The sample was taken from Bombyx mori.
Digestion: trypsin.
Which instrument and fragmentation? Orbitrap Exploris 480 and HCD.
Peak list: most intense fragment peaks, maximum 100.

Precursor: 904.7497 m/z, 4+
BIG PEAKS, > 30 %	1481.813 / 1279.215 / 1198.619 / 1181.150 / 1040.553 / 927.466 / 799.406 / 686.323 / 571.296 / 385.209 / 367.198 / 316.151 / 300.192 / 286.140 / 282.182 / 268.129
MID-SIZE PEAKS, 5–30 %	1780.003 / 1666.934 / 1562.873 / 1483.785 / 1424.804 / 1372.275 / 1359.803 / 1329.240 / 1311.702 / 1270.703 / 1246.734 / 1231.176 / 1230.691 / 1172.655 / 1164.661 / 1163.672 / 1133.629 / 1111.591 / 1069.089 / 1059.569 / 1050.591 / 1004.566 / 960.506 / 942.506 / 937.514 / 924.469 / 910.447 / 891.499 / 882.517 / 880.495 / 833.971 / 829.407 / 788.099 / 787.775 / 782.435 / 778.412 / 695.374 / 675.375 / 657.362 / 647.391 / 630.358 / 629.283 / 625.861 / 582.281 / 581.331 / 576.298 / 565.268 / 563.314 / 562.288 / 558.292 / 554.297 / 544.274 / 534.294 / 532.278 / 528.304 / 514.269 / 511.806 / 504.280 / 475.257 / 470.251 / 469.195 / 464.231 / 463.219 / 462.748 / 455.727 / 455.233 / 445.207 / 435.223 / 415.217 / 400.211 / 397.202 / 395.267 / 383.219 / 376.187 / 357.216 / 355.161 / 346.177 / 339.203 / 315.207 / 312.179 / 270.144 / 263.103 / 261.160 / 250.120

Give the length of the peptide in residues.
Residues: 33.

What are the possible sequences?
IVSLDFPTSVPVPQENLIK(cam)GLISALQLDTSAHR (confidence 90%)

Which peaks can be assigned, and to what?
312.179 y2, 383.219 y3, 470.251 y4, 571.296 y5, 686.323 y6, 799.406 y7, 400.211 y7 2+, 927.466 y8, 464.231 y8 2+, 1040.553 y9, 1111.591 y10, 1198.619 y11, 1311.702 y12, 1424.804 y13, 1481.813 y14, 1666.934 y15, 833.971 y15 2+, 1780.003 y16, 1181.150 y21 2+, 787.775 y21 3+, 1230.691 y22 2+, 1279.215 y23 2+, 1372.275 y25 2+, 300.192 b3, 528.304 b5, 675.375 b6, 960.506 b9, 1059.569 b10, 910.447 y8-NH3, 455.233 y8-H2O 2+, 455.727 y8-NH3 2+, 1172.655 y21-NH3 2+, 1270.703 y23-NH3 2+, 282.182 b3-H2O, 395.267 b4-H2O, 657.362 b6-H2O, 942.506 b9-H2O, 263.103 DF internal, 268.129 PTS-H2O internal, 286.140 PTS internal, 316.151 SLD internal, 346.177 FPT internal, 355.161 PQE internal, 376.187 LDF internal, 385.209 PTSV internal, 415.217 VSLD internal, 463.219 SLDF internal, 581.331 PTSVPV internal, 695.374 PQENLI internal

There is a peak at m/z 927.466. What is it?
m/z 927.466 is identified as y8, representing the last 8 residues (QLDTSAHR), charge 1+.